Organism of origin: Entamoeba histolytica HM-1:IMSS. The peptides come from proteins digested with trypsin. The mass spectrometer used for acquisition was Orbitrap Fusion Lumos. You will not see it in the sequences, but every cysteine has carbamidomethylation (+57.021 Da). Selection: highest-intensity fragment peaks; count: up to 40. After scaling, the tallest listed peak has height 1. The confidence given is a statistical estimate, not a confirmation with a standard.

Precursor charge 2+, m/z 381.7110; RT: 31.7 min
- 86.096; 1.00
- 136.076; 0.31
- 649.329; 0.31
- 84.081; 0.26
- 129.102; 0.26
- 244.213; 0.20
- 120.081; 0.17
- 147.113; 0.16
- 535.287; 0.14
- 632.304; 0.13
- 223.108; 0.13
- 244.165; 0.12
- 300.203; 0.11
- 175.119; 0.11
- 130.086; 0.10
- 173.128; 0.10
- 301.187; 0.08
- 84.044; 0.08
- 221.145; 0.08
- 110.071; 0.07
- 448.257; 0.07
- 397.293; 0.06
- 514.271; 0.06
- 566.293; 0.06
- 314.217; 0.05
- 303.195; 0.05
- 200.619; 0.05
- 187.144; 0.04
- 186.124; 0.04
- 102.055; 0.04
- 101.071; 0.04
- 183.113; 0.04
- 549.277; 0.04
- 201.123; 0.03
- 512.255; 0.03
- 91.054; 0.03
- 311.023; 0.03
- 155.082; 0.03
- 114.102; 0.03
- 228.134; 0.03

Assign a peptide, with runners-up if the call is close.
  INSFGPK 99%

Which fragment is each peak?
86.10 imm(L/I) | 649.33 y6 | 84.08 imm(K-NH3) | 129.10 y1-H2O | 120.08 imm(F) | 147.11 y1 | 535.29 y5 | 632.30 y6-NH3 | 244.17 y2 | 130.09 y1-NH3 | 301.19 y3 | 448.26 y4 | 155.08 internal-GP | 228.13 b2